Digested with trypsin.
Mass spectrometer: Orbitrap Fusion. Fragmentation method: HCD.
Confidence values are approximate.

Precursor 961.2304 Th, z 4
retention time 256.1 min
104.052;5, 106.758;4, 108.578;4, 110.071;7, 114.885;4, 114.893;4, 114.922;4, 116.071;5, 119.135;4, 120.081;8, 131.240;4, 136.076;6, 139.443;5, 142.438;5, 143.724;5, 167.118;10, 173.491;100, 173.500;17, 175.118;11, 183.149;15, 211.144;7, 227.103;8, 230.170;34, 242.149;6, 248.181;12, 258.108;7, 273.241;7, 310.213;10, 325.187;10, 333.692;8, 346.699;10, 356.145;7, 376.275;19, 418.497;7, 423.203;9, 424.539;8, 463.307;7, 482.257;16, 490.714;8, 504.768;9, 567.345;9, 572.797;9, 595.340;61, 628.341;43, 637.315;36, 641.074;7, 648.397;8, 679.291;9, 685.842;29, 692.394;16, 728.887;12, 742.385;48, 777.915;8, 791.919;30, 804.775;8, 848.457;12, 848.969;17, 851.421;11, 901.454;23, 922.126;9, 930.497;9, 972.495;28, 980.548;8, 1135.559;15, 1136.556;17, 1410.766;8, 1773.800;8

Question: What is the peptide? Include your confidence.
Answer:
- [TMT6plex]-DHLPPPEEEPLVLMC[Carbamidomethyl]GPPPMIQYAC[Carbamidomethyl]LPNLER, probability 0.99

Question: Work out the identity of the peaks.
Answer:
imm(M) 104.052
imm(H) 110.071
imm(Y) 136.076
y1 175.118
int LP-CO 183.149
int LP 211.144
int PE 227.103
tag ion 230.170
int IQ 242.149
int PLV 310.213
int LPN 325.187
b4^2+ 346.699
int PEE 356.145
int PPPM 423.203
b2 482.257
a3 567.345
b8^2+ 572.797
b3 595.340
y5 628.341
b9^2+ 637.315
int PPPEEE 679.291
b10^2+ 685.842
b4 692.394
b11^2+ 742.385
b12^2+ 791.919
b13^2+ 848.457
y14^2+ 851.421
y7 901.454
y8 972.495
y9 1135.559
y9 iso1 1136.556

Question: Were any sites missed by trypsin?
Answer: Zero.

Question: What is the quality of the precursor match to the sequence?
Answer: Computed m/z 961.2301, giving +0.3 ppm error.

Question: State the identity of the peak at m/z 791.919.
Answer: The peak at m/z 791.919 is b12^2+: the first 12 residues (DHLPPPEEEPLV), charge 2+.

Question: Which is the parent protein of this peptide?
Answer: NADH-cytochrome b5 reductase 3 (CYB5R3, P83686), residues 231 to 261 (other genes whose proteins hold it: 3).